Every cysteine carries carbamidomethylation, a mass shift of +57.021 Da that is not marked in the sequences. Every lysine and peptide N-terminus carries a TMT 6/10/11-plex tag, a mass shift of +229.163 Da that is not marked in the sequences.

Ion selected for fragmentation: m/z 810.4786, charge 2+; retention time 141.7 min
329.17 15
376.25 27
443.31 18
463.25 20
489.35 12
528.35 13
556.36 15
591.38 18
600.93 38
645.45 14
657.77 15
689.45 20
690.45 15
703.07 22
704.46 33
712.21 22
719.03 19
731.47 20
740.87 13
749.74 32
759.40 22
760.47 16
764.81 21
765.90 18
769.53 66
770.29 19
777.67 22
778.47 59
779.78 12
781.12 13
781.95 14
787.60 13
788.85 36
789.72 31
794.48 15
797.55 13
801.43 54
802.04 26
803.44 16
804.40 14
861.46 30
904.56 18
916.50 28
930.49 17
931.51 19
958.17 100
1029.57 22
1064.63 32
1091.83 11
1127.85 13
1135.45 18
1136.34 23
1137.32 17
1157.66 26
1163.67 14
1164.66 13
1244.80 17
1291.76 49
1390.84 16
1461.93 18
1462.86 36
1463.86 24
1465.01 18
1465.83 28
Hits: {"VGGICTVIQSK": "confident"}
Modifications: only the fixed ones
Formula: C65[13C]8H128N16[15N]2O20S
Calculated mass: 1618.9482 Da
Bonds covered: 9 of 10
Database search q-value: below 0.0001
What each peak is:
329.17 15 b1
376.25 27 y1
443.31 18 b3
463.25 20 y2
489.35 12 unassigned
528.35 13 a4
556.36 15 b4
591.38 18 y3
600.93 38 unassigned
645.45 14 unassigned
657.77 15 unassigned
689.45 20 unassigned
690.45 15 unassigned
703.07 22 unassigned
704.46 33 y4
712.21 22 unassigned
719.03 19 unassigned
731.47 20 unassigned
740.87 13 unassigned
749.74 32 unassigned
759.40 22 unassigned
760.47 16 unassigned
764.81 21 unassigned
765.90 18 unassigned
769.53 66 unassigned
770.29 19 unassigned
777.67 22 unassigned
778.47 59 unassigned
779.78 12 unassigned
781.12 13 unassigned
781.95 14 unassigned
787.60 13 unassigned
788.85 36 unassigned
789.72 31 unassigned
794.48 15 unassigned
797.55 13 unassigned
801.43 54 precursor-H2O²⁺
802.04 26 unassigned
803.44 16 y5
804.40 14 unassigned
861.46 30 unassigned
904.56 18 y6
916.50 28 b7
930.49 17 unassigned
931.51 19 unassigned
958.17 100 unassigned
1029.57 22 b8
1064.63 32 y7
1091.83 11 unassigned
1127.85 13 unassigned
1135.45 18 unassigned
1136.34 23 unassigned
1137.32 17 unassigned
1157.66 26 b9
1163.67 14 unassigned
1164.66 13 unassigned
1244.80 17 b10
1291.76 49 y10
1390.84 16 unassigned
1461.93 18 unassigned
1462.86 36 unassigned
1463.86 24 unassigned
1465.01 18 unassigned
1465.83 28 unassigned

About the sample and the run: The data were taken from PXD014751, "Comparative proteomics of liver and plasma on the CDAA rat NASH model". The sample is from Rattus norvegicus. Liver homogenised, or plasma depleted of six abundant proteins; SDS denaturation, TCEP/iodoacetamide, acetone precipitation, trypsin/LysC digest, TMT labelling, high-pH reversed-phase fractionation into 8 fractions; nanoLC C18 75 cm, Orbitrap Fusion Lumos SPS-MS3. Recorded for this sample: strain: Han Wistar (RjHan:WI); time: 12 weeks on diet; diet: CDAA and CSAA animals mixed in one TMT plex. Peptides were generated by digestion with trypsin. Setup: Orbitrap Fusion Lumos, CID. The fragment scans are low resolution (about ±0.5 m/z).